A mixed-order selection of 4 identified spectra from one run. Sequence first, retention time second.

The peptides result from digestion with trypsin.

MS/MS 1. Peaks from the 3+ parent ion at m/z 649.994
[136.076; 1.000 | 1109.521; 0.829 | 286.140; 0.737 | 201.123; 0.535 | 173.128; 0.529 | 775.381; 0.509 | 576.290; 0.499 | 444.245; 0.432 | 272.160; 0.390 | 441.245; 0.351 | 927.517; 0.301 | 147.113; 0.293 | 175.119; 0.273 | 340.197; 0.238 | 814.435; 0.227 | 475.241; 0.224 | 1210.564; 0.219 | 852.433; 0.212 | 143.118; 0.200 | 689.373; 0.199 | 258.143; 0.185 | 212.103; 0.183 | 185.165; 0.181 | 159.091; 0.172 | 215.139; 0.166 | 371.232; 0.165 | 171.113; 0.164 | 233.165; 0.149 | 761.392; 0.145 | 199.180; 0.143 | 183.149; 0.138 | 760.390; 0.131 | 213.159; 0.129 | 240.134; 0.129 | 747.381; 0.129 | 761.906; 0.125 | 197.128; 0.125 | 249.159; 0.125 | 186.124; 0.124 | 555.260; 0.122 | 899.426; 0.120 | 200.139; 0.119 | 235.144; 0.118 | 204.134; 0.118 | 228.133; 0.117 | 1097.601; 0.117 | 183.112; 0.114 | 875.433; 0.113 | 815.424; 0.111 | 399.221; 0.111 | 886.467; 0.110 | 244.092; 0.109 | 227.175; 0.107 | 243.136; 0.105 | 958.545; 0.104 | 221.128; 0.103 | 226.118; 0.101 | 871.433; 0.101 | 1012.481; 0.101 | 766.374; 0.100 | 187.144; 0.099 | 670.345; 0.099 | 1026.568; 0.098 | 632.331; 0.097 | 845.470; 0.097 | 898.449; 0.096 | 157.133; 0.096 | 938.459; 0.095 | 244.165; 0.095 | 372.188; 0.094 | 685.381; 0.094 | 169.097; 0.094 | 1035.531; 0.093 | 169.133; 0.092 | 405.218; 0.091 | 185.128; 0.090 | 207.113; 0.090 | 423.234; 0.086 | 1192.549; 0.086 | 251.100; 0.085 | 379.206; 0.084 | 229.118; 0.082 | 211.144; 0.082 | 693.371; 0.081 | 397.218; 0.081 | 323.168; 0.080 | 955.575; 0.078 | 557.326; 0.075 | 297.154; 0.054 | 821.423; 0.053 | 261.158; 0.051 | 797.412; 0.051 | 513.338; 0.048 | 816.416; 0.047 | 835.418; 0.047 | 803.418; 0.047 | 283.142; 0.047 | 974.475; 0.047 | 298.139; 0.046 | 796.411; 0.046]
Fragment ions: y1 +R at 175.119, y4 +GWG at 475.241, y5 +T at 576.290, y6 +I at 689.373, y7 +Y at 852.433, y9 +PC(cam) at 1109.521, y9^2 at 555.260, y10 +T at 1210.564, y13^2 +PNK at 775.381, b3 +GDI at 286.140, b4 +L at 399.221, y7-NH3 at 835.418, y10-H2O at 1192.549, y13-H2O^2 at 766.374, a3 at 258.143, a4 at 371.232, int ITG at 272.160, int PNK at 340.197, int PNKT at 441.245, immonium Y at 136.076, immonium W at 159.091
Peptide matches: {"GDILPNKTPC(cam)YITGWGR": "confident"}
Retention time: 46.6 min

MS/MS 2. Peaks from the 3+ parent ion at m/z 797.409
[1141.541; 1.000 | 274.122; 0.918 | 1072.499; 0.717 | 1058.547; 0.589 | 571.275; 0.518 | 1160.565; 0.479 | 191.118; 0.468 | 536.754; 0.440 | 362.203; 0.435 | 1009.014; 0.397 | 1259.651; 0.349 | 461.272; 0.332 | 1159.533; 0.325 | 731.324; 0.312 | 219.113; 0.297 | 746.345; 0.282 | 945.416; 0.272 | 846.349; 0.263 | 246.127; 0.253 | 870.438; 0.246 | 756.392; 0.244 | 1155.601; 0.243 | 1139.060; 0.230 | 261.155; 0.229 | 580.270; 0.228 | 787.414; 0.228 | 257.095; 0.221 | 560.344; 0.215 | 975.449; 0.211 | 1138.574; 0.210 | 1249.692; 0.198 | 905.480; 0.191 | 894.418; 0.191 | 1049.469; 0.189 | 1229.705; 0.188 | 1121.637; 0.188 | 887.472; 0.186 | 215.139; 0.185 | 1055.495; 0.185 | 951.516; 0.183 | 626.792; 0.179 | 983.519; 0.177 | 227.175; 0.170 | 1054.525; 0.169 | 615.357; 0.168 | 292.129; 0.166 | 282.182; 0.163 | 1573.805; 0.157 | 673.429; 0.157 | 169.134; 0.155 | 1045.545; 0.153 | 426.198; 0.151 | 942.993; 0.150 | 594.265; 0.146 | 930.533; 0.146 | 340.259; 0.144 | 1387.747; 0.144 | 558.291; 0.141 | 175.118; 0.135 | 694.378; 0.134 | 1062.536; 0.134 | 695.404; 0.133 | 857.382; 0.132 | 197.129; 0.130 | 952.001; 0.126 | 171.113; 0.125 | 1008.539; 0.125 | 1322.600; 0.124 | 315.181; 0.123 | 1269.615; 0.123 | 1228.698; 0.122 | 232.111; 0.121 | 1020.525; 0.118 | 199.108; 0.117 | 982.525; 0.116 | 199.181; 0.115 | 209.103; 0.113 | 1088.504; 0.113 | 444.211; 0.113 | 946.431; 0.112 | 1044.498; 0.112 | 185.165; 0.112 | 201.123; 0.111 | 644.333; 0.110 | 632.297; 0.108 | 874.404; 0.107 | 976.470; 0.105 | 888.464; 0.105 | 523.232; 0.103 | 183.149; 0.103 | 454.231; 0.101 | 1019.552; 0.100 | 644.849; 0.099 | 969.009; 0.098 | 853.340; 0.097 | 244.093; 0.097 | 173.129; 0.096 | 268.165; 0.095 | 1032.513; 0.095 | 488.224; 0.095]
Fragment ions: y1 +R at 175.118, y4 +TC(cam)S at 523.232, y5 +A at 594.265, y6 +H at 731.324, y7 +D at 846.349, y8 +V at 945.416, y9 +V at 1044.498, y10 +P at 1141.541, y10^2 at 571.275, y11 +Q at 1269.615, y17^2 at 969.009, b3 +GPI at 268.165, b5 +AD at 454.231, b7 +KL at 695.404, b9 +QQ at 951.516, b10 +G at 1008.539, b11 +L at 1121.637, b12 +Q at 1249.692, y11-NH3^2 at 626.792, int PIA at 282.182
Peptide matches: {"GPIADKLQQGLQPVVDHATC(cam)SR": "confident"}
Retention time: 51.4 min

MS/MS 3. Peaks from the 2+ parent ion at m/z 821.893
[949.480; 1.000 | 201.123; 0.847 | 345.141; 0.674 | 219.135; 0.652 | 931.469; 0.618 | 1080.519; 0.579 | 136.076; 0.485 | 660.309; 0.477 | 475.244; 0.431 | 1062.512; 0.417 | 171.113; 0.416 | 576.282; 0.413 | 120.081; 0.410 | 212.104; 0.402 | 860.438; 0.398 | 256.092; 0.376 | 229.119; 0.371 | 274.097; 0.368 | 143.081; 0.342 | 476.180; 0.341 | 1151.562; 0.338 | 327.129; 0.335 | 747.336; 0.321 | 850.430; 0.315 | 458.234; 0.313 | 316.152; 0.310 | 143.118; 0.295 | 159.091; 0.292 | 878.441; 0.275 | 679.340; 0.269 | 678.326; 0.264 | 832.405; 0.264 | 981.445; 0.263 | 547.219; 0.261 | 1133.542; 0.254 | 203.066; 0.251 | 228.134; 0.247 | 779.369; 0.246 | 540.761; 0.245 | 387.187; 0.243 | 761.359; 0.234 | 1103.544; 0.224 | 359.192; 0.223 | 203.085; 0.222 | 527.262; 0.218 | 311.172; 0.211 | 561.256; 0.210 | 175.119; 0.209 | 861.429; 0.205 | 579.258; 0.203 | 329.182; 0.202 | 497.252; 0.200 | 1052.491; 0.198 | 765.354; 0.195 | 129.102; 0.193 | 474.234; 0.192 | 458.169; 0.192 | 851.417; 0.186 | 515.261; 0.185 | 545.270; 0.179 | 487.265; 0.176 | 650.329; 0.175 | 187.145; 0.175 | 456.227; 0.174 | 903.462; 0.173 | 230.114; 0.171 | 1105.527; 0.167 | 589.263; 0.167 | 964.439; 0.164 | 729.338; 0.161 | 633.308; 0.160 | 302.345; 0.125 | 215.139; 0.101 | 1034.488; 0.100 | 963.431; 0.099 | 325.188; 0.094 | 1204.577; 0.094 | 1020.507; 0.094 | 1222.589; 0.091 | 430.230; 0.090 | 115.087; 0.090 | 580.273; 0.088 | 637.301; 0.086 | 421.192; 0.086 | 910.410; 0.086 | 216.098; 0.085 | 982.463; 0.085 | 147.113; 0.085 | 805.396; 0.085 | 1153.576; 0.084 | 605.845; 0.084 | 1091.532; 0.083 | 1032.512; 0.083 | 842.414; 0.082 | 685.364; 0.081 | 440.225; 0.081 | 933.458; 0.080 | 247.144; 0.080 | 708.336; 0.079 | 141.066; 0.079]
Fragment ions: y2 +IS at 219.135, y4 +SD at 421.192, b2 +VA at 171.113, b3 +G at 228.134, b4 +T at 329.182, b5 +W at 515.261, b6 +Y at 678.326, b7 +S at 765.354, b8 +L at 878.441, b9 +A at 949.480, b10 +M at 1080.519, b11 +A at 1151.562, b12 +A at 1222.589, y2-H2O at 201.123, y3-H2O at 316.152, b4-H2O at 311.172, b5-H2O at 497.252, b6-H2O at 660.309, b8-H2O at 860.438, b9-H2O at 931.469, b10-H2O at 1062.512, b11-H2O at 1133.542, b12-H2O at 1204.577, a2 at 143.118, a5 at 487.265, a6 at 650.329, int AA-CO at 115.087, int AA at 143.081, int SD at 203.066, int AM at 203.085, int AGT-H2O at 212.104, int DI at 229.119, int AGT at 230.114, int AASD at 345.141, int ASDI at 387.187, immonium Y at 136.076, immonium W at 159.091
Peptide matches: {"VAGTWYSLAMAASDIS": "confident"}
Retention time: 59.0 min

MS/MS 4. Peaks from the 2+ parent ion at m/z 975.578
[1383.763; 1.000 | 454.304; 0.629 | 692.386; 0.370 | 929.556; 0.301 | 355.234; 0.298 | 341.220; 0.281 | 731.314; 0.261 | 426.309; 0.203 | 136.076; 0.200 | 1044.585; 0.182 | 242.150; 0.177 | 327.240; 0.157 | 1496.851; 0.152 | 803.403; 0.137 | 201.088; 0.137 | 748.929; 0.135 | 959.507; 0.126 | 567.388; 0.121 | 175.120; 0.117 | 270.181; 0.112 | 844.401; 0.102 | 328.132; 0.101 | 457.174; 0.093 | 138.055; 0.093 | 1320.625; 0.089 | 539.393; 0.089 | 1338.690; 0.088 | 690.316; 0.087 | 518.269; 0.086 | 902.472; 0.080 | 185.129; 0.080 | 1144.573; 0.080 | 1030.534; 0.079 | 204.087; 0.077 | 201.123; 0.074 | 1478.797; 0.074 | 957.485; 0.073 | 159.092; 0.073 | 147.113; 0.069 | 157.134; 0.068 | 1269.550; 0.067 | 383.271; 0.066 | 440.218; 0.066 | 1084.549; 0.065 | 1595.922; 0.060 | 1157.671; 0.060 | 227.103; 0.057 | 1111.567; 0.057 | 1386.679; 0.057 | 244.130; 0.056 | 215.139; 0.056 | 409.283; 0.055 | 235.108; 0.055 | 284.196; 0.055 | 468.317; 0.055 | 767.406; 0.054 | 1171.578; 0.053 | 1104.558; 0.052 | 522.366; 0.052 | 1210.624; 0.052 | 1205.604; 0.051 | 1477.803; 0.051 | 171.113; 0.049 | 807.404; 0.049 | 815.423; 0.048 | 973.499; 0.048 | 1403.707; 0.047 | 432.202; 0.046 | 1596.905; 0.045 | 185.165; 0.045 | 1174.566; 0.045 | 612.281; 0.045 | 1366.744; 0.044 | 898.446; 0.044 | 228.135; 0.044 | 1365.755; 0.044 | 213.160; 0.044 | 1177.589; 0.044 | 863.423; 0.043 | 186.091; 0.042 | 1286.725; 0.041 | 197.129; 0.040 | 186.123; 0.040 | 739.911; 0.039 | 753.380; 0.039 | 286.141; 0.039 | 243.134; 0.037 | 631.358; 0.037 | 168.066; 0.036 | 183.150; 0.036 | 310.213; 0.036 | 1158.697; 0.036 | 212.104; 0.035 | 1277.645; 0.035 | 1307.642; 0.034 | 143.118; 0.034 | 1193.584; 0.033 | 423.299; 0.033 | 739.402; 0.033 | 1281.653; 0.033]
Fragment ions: y1 +R at 175.120, y5 at 518.269, y6 +I at 631.358, y9 +GKL at 929.556, y10 +N(deam) at 1044.585, y11 +L at 1157.671, y12 +E at 1286.725, y13 +P at 1383.763, y13^2 at 692.386, y14 +I at 1496.851, y14^2 at 748.929, y15 +V at 1595.922, b2 +AI at 185.129, b3 +G at 242.150, b4 +L at 355.234, b5 +V at 454.304, b6 +I at 567.388, y13-H2O at 1365.755, y13-NH3 at 1366.744, a2 at 157.134, a4 at 327.240, a5 at 426.309, a6 at 539.393, int IG-CO at 143.118, int IG at 171.113, int LV-CO at 185.165, int GK at 186.123, int LV at 213.160, int EL-CO at 215.139, int PE at 227.103, int EL at 243.134, int GLV at 270.181, int IGL at 284.196, int LN(deam)G at 286.141, int VIP at 310.213, int LVIP at 423.299
Peptide matches: {"AIGLVIPELN(deam)GKLIGSAQR": "confident"}
Retention time: 54.1 min